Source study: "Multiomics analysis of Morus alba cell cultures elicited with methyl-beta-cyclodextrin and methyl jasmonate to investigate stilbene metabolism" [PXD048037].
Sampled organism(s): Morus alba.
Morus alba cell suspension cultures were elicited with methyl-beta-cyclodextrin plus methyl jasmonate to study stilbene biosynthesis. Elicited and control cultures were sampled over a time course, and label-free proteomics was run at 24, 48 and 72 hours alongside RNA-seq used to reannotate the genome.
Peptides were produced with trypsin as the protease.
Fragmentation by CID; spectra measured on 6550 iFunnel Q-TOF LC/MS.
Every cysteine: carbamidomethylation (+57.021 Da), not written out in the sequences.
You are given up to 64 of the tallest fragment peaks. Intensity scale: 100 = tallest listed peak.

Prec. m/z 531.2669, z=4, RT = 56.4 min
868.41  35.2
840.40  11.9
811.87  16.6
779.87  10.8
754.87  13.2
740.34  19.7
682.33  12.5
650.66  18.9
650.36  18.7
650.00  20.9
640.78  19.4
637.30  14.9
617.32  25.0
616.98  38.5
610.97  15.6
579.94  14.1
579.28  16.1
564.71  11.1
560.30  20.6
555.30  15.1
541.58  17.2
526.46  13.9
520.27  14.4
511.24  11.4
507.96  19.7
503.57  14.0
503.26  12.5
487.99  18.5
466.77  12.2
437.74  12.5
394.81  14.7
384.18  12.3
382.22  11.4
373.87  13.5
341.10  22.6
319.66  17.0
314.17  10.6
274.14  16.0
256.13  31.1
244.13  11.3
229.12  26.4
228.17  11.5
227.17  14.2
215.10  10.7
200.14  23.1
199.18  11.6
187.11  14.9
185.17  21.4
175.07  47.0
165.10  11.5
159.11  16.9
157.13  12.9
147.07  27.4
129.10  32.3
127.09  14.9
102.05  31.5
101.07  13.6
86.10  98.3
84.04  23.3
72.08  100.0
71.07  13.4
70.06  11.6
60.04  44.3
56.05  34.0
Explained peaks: {"319.66": "y_5++", "384.18": "y_6++", "640.78": "y_10++", "811.87": "y_13++", "541.58": "y_13+++", "868.41": "y_14++", "579.28": "y_14+++", "616.98": "y_15+++", "650.00": "y_16+++", "175.07": "b_2", "274.14": "b_3", "129.10": "y_1-H2O", "256.13": "b_3-H2O", "147.07": "a_2", "60.04": "S immonium", "70.06": "P immonium", "72.08": "V immonium", "86.10": "L/I immonium"}
Best hit: SSVLLDVKPWDDETDM[Oxidation]KK (strong)
Mods: oxidation on M16; Molecular formula: C92H148N22O33S; Precursor mass error: +4.0 ppm; Intensity explained: 45%; Bonds covered: 7 of 17; Neutral mass: 2121.038 Da; Residues whose order the peaks leave open: D6-K8, P9-D12, T14-K18